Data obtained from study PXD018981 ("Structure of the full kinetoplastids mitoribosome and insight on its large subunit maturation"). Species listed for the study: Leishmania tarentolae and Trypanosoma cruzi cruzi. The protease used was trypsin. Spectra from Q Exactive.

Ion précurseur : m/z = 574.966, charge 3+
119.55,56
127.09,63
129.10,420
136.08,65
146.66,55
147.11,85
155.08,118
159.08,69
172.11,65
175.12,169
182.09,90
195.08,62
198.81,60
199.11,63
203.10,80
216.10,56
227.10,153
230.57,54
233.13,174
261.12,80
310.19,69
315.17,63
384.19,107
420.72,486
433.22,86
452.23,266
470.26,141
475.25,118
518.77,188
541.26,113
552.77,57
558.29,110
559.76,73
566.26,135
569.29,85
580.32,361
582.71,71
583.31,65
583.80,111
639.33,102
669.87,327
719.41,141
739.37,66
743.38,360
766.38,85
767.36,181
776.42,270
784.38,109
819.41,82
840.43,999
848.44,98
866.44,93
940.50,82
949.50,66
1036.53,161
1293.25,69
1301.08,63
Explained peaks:
| m/z | ion |
|---|---|
| 136.08 | immonium Y |
| 172.11 | a2 |
| 175.12 | y1 |
| 182.09 | b2-H2O |
| 199.11 | int(EP-CO) |
| 227.10 | int(EP) |
| 233.13 | int(PY-CO) |
| 261.12 | int(PY) |
| 310.19 | b3-H2O |
| 420.72 | y6^2+ |
| 433.22 | b8-H2O^2+ |
| 452.23 | y3 |
| 470.26 | y7^2+ |
| 541.26 | b5-NH3 |
| 558.29 | b5 |
| 569.29 | p-NH3^3+ |
| 580.32 | y4 |
| 583.31 | y9^2+ |
| 743.38 | y5 |
| 766.38 | b7-H2O |
| 767.36 | b7-NH3 |
| 784.38 | b7 |
| 840.43 | y6 |
Matches:
1) QAKTEPEVPYKYNR 99%
PTMs: none
Formula: C77H119N21O24
Backbone bonds with an ion: 7 of 13
Observed mass: 1721.876 Da